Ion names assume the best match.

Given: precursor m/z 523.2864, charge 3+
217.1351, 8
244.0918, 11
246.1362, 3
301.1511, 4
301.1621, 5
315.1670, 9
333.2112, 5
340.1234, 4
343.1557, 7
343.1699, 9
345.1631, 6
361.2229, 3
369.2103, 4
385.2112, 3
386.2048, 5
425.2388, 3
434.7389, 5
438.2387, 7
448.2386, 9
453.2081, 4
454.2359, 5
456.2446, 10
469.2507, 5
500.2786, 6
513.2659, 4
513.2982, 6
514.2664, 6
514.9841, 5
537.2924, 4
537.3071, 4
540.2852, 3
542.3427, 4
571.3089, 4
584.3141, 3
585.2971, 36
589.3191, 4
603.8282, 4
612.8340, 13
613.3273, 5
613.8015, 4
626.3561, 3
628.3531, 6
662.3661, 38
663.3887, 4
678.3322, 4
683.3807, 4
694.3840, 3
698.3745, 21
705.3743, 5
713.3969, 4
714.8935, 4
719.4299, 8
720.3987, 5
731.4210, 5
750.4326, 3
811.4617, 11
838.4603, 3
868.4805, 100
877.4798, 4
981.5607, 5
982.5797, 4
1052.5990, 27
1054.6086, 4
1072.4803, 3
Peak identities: 217.1351 is a2+, 244.0918 is int. GDA, 333.2112 is y3+, 340.1234 is int. HDS, 434.7389 is y8++, 448.2386 is y4+, 453.2081 is int. IHDS, 584.3141 is y11++, 585.2971 is y5+, 603.8282 is y12-H2O++, 612.8340 is y12++, 662.3661 is y13++, 698.3745 is y6+, 811.4617 is y7+, 868.4805 is y8+, 981.5607 is y9+, 1052.5990 is y10+
Leading candidate: MIVGDAIGLIHDSVK [99%]
Modified residues: none | Chemical formula: C69H118N18O21S | Calculated mass: 1566.8440 Da | Share of listed intensity explained: 57% | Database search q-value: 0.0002 | Protein match: Type II secretion system protein (Amuc_1584, B2ULL7) | Measured neutral mass: 1566.837 Da | Order not shown by the fragments: M1-I2, S13-K15

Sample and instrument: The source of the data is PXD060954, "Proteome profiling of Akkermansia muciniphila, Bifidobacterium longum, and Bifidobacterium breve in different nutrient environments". Organism of origin: Akkermansia muciniphila ATCC BAA-835. Sample details: strain: ATCC BAA-835; treatment: monoculture; medium: BHI base medium; material: cell pellet; time: 24 h. Enzymatic digestion was performed using trypsin. Spectrometer: timsTOF Pro.